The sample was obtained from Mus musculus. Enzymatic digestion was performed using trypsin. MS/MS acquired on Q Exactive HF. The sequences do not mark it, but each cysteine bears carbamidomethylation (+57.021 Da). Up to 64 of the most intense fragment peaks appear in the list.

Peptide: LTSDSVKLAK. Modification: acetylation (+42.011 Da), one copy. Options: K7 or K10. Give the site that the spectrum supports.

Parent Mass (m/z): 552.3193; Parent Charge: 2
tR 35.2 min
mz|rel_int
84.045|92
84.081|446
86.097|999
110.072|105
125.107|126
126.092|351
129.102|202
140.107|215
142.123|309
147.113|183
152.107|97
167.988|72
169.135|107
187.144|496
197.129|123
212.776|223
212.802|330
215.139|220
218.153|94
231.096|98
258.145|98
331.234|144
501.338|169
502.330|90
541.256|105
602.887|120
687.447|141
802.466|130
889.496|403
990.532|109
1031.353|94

LTSDSVK(ac)LAK, with K7 as the site. ion(s): y1 at 147.113, y2 at 218.153 and y3 at 331.234 | fits: K7 | does not fit: K10.

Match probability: 99%
Annotation: 86.097 imm. L/I; 187.144 a2; 84.081 imm. K-NH3; 889.496 y8; 126.092 imm. K(ac)-NH3; 215.139 b2; 129.102 y1-H2O; 147.113 y1; 501.338 y4; 331.234 y3; 687.447 y6; 802.466 y7; 197.129 b2-H2O; 990.532 y9; 218.153 y2